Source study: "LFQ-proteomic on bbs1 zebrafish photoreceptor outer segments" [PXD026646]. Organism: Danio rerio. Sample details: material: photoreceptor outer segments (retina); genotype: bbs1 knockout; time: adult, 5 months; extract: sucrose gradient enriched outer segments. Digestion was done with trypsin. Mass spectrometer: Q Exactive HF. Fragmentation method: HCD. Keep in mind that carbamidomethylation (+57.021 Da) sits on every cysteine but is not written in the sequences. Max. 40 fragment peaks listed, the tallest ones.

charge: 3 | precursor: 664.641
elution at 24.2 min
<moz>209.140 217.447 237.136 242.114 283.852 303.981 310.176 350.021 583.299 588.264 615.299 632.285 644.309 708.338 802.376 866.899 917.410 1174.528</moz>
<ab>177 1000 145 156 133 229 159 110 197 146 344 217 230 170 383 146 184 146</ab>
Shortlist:
1. SATESTQLTADSHHTSYR (probable, 90%)
Calculated mass: 1990.8981 Da | Explained intensity: 29% | Cleavages seen: 5 of 17 | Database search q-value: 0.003 | Neutral mass: 1990.901 Da | Specificity: one end was not made by the enzyme | Residues whose order the peaks leave open: S1-T3, S5-T6, T9-R18
Annotated peaks: 242.114 is b3-H2O+; 644.309 is y11++; 708.338 is y12++; 802.376 is y14++; 866.899 is y15++; 1174.528 is y10+